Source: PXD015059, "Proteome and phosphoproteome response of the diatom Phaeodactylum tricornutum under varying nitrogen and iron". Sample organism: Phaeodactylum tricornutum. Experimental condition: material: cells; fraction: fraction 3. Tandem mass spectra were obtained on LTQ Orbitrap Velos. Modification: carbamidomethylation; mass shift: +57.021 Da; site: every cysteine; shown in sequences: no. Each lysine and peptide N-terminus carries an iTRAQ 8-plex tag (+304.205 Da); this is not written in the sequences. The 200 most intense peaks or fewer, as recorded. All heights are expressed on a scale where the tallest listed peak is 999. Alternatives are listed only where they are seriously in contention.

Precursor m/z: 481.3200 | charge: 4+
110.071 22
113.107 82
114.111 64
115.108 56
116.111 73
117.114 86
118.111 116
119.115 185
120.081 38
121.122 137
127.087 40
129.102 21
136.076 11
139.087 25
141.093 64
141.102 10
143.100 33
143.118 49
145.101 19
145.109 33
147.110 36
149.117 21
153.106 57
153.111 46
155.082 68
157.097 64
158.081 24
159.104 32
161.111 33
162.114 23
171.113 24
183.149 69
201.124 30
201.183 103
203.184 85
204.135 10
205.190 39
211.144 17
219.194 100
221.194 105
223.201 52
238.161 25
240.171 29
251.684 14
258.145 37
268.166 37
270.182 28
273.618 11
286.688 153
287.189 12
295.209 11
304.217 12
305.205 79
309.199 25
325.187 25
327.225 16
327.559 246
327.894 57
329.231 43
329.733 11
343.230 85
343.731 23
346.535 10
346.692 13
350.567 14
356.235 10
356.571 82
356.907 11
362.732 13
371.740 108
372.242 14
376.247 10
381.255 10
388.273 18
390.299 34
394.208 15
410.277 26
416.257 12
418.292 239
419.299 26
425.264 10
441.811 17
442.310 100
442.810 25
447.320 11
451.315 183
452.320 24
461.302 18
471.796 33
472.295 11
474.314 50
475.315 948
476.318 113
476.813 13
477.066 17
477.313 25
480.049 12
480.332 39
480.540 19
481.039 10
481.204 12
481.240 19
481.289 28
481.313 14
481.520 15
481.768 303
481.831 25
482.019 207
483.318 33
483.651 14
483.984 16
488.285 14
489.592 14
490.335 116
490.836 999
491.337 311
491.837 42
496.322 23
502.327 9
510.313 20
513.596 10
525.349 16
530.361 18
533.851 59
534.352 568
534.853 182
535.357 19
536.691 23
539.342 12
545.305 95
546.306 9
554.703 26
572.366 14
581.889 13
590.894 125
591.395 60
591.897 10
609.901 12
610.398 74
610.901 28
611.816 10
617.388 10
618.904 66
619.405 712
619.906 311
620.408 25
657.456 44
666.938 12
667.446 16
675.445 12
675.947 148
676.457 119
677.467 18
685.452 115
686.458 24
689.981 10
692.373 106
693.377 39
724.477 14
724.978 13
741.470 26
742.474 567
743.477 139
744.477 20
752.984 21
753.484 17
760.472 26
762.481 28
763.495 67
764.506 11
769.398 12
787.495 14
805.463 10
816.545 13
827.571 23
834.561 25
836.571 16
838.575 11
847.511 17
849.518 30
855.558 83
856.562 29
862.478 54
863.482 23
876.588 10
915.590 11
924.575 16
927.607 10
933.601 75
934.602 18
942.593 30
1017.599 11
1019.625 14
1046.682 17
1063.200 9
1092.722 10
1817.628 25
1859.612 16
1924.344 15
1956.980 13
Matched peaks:
- y_1 +K, 451.315
- y_2(2+) +K, 442.310
- y_2(3+), 295.209
- y_3(2+) +P, 490.836
- y_3(3+), 327.559
- y_4(2+) +S, 534.352
- y_4(3+), 356.571
- y_5(2+) +L, 590.894
- y_6(2+) +G, 619.405
- y_7(2+) +L, 675.947
- y_8(2+) +P, 724.477
- y_8(3+), 483.318
- y_9(2+) +G, 752.984
- y_9(3+), 502.327
- b_1 +I, 418.292
- b_2 +G, 475.315
- b_3 +P, 572.366
- b_4 +L, 685.452
- b_5 +G, 742.474
- b_6 +L, 855.558
- b_7 +S, 942.593
- y_4-H2O(2+), 525.349
- y_5-H2O(2+), 581.889
- y_6-H2O(2+), 610.398
- y_7-H2O(2+), 666.938
- b_4-H2O, 667.446
- b_7-H2O, 924.575
- a_1, 390.299
- a_2, 447.320
- a_4, 657.456
- a_6, 827.571
- p-H2O(4+), 476.813
- p-NH3(4+), 477.066
- p(4+), 481.313
- int(GP-CO), 127.087
- int(LG-CO), 143.118
- int(GP), 155.082
- int(LG), 171.113
- int(PL-CO), 183.149
- int(LS), 201.124
- int(PL), 211.144
- int(GLS), 258.145
- int(GPL), 268.166
- int(GPLG), 325.187
- int(PK), 530.361
- int(SPK), 617.388
- reporter ion, 113.107
- reporter ion, 114.111
- reporter ion, 115.108
- reporter ion, 116.111
- reporter ion, 117.114
- reporter ion, 118.111
- reporter ion, 119.115
- reporter ion, 121.122
- y_3(3+) isotope, 327.894
- y_4(3+) isotope, 356.907
- b_1 isotope, 419.299
- y_2(2+) isotope, 442.810
- y_1 isotope, 452.320
- b_2 isotope, 476.318
- p-NH3(4+) isotope, 477.313
- y_8(3+) isotope, 483.651
- y_8(3+) 2nd isotope, 483.984
- y_3(2+) isotope, 491.337
- y_3(2+) 2nd isotope, 491.837
- y_4(2+) isotope, 534.853
- y_4(2+) 2nd isotope, 535.357
- y_5(2+) isotope, 591.395
- y_5(2+) 2nd isotope, 591.897
- y_6-H2O(2+) isotope, 610.901
- y_6(2+) isotope, 619.906
- y_6(2+) 2nd isotope, 620.408
- y_7(2+) isotope, 676.457
- b_4 isotope, 686.458
- y_8(2+) isotope, 724.978
- b_5 isotope, 743.477
- b_5 2nd isotope, 744.477
- y_9(2+) isotope, 753.484
- b_6 isotope, 856.562
Possible sequences:
1. IGPLGLSPKK [0.99]
Formula: C68[13C]21H156N21[15N]3O21; Calculated mass: 1921.2492 Da; Precursor error: +0.9 ppm; Share of listed intensity explained: 67%; Cleavages seen: 9 of 9; Measured neutral mass: 1921.251 Da; Residues whose order the peaks leave open: none